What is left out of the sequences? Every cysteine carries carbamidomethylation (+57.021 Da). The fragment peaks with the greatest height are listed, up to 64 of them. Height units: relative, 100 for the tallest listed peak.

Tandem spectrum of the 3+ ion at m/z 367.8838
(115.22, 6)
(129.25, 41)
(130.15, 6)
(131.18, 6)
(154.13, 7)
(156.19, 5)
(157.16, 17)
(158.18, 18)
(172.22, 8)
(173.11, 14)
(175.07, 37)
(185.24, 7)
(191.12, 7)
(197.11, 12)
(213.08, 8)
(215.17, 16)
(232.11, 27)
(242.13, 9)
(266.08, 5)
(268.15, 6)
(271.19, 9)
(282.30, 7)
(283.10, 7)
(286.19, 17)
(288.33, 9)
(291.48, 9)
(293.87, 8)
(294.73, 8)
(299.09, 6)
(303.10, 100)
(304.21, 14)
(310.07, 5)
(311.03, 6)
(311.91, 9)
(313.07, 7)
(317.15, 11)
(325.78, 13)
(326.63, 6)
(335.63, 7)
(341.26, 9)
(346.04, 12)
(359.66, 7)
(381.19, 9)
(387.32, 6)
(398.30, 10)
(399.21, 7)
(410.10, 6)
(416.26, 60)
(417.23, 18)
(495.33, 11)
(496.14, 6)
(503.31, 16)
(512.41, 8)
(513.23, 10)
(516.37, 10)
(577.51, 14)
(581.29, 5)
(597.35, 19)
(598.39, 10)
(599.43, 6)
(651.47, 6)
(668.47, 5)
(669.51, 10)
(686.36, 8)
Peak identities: y1 +R 175.07, y2 +G 232.11, y3 +A 303.10, y4 +L 416.26, y5 +S 503.31, b2 +KL 242.13, b3 +V 341.26, b4 +G 398.30, b5 +N 512.41, b7 +SS 686.36, b6-H2O 581.29, y8(2+) or b4-NH3 381.19, y4 iso1 417.23
ID: KLVGNSSLAGR
Reliability: 99%
Alternative assignments: none
Monoisotopic mass: 1100.6302 Da
Error: -0.6 ppm
Matched intensity: 39%
Backbone bonds with an ion: 9 of 10
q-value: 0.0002
Order taken from the database: K1-L2

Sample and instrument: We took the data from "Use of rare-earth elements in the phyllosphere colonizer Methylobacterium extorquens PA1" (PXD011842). Organism: Methylorubrum extorquens PA1. Protease for the digest: trypsin. Fragmentation: HCD; instrument: Orbitrap Fusion. The fragment scans are low resolution (about ±0.5 m/z).